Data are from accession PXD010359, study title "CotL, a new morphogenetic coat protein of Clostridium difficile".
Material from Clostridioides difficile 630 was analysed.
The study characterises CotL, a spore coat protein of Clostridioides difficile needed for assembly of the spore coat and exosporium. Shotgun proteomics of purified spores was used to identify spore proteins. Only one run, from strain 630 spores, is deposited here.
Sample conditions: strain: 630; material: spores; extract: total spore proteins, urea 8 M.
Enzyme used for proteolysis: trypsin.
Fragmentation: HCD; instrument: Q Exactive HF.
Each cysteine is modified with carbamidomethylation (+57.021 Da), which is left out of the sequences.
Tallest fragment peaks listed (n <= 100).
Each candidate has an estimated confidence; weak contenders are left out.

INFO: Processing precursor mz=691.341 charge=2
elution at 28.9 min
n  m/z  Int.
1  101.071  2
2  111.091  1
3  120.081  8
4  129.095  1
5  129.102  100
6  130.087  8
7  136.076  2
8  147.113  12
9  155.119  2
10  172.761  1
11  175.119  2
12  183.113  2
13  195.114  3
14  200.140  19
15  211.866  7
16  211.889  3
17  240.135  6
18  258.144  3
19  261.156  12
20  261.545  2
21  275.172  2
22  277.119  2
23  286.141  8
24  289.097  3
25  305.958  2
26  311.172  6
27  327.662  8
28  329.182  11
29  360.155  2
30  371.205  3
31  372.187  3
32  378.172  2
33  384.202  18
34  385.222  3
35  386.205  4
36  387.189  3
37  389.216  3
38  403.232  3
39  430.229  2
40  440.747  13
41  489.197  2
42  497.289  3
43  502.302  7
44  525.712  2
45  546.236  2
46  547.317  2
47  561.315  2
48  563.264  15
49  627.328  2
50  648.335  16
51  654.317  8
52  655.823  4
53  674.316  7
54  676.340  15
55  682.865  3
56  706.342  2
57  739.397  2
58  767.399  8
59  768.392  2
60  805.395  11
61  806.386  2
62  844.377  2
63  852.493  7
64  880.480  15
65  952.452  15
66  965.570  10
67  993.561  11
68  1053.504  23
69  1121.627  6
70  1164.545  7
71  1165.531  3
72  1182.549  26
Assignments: 147.113 y1 | 275.172 y2 | 403.232 y3 | 563.264 y4 | 676.340 y5 | 805.395 y6 | 952.452 y7 | 1053.504 y8 | 1182.549 y9 | 655.823 y10 2+ | 200.140 b2 | 329.182 b3 | 430.229 b4 | 706.342 b6 | 129.102 y1-H2O | 130.087 y1-NH3 | 258.144 y2-NH3 | 385.222 y3-H2O | 386.205 y3-NH3 | 546.236 y4-NH3 | 1164.545 y9-H2O | 1165.531 y9-NH3 | 183.113 b2-NH3 | 311.172 b3-H2O | 101.071 immonium Q | 120.081 immonium F
Candidate sequences:
* AKETFELCQQK (confidence 99%)
Modifications: only the fixed ones; Molecular formula: C59H96N16O20S; Monoisotopic mass: 1380.6708 Da; Bonds covered: 10 of 10; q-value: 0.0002; Order not fixed by the main ion series: none